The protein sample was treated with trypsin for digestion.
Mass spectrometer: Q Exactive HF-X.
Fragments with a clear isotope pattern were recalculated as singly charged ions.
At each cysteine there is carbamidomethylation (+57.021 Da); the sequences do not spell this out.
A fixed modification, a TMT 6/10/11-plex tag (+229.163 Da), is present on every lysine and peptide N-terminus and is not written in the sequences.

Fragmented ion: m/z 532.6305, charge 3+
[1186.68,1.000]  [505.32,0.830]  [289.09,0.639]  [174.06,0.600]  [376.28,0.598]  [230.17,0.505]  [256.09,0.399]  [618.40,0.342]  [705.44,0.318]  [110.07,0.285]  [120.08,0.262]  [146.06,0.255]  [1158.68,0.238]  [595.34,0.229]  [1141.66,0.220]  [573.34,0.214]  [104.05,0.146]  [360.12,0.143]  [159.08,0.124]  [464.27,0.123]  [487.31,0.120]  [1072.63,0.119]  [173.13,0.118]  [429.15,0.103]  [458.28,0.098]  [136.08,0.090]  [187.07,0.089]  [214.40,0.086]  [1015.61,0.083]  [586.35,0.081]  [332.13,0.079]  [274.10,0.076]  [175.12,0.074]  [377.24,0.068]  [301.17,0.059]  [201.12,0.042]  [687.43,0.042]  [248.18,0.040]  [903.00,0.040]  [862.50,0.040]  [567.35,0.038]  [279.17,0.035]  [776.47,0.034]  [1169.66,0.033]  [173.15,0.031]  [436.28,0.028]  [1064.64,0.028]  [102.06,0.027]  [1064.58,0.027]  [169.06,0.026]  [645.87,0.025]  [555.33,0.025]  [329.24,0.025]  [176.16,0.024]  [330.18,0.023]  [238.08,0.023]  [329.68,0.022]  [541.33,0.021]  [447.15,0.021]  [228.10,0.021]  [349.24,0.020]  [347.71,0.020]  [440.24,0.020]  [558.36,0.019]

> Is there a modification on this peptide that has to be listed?
Nope.

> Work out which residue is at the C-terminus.
Leucine or isoleucine, i.e. L/I.

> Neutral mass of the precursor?
1594.870 Da, calculated as (m/z − 1.00728) × 3.

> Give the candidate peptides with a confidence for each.
#1 FSHGKGNMFL 99%

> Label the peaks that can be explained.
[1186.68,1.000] [b7]  [505.32,0.830] [?]  [289.09,0.639] [?]  [174.06,0.600] [?]  [376.28,0.598] [?]  [230.17,0.505] [cleaved tag]  [256.09,0.399] [?]  [618.40,0.342] [?]  [705.44,0.318] [?]  [110.07,0.285] [Imm-H]  [120.08,0.262] [Imm-F]  [146.06,0.255] [?]  [1158.68,0.238] [a7]  [595.34,0.229] [?]  [1141.66,0.220] [?]  [573.34,0.214] [a3]  [104.05,0.146] [Imm-M]  [360.12,0.143] [?]  [159.08,0.124] [?]  [464.27,0.123] [b2]  [487.31,0.120] [?]  [1072.63,0.119] [b6]  [173.13,0.118] [?]  [429.15,0.103] [?]  [458.28,0.098] [?]  [136.08,0.090] [?]  [187.07,0.089] [?]  [214.40,0.086] [?]  [1015.61,0.083] [b5]  [586.35,0.081] [internal-GKGN]  [332.13,0.079] [?]  [274.10,0.076] [?]  [175.12,0.074] [?]  [377.24,0.068] [b1]  [301.17,0.059] [b3++]  [201.12,0.042] [?]  [687.43,0.042] [?]  [248.18,0.040] [?]  [903.00,0.040] [?]  [862.50,0.040] [?]  [567.35,0.038] [?]  [279.17,0.035] [y2]  [776.47,0.034] [?]  [1169.66,0.033] [?]  [173.15,0.031] [?]  [436.28,0.028] [a2]  [1064.64,0.028] [?]  [102.06,0.027] [?]  [1064.58,0.027] [?]  [169.06,0.026] [?]  [645.87,0.025] [?]  [555.33,0.025] [?]  [329.24,0.025] [?]  [176.16,0.024] [?]  [330.18,0.023] [?]  [238.08,0.023] [?]  [329.68,0.022] [b4++]  [541.33,0.021] [?]  [447.15,0.021] [?]  [228.10,0.021] [?]  [349.24,0.020] [a1]  [347.71,0.020] [?]  [440.24,0.020] [?]  [558.36,0.019] [?]

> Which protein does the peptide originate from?
GPALPP motifs-containing protein 1 (GPALPP1, Q8IXQ4), residues 331 to 340.